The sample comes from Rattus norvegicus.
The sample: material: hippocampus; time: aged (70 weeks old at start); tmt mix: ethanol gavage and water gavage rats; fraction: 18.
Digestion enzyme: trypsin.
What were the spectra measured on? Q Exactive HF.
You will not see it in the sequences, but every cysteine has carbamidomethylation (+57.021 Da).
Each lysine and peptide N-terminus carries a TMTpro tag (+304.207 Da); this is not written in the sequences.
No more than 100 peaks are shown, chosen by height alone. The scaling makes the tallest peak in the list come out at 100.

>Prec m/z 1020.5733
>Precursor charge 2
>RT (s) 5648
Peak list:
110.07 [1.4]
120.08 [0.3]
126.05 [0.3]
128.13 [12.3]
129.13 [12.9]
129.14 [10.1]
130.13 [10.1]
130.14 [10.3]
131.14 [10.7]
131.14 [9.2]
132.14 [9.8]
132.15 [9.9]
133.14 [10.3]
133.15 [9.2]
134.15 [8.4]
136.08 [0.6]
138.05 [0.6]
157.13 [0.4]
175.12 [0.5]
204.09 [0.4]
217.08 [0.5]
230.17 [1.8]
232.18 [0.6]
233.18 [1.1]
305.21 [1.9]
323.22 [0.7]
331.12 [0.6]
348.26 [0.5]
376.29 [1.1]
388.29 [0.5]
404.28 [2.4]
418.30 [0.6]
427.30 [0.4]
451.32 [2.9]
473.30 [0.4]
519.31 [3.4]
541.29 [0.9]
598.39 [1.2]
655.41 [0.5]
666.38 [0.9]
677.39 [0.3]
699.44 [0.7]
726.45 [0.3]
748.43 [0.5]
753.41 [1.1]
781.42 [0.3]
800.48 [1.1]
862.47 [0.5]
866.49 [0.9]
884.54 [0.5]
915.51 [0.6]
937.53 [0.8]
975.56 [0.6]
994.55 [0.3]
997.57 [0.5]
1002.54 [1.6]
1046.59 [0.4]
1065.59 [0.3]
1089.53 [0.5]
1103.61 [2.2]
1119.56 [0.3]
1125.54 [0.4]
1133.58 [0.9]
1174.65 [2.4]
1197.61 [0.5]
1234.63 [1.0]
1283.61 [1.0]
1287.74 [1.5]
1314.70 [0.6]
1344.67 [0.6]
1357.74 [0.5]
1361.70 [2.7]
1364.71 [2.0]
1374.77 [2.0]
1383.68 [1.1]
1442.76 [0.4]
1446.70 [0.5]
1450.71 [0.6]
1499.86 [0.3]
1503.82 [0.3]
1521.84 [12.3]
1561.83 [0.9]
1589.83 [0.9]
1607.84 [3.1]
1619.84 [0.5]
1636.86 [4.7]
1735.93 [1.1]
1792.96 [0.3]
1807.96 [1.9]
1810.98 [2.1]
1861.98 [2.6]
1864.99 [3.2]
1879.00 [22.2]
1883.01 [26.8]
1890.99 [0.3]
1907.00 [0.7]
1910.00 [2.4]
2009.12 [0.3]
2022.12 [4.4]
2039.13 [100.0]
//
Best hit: unknown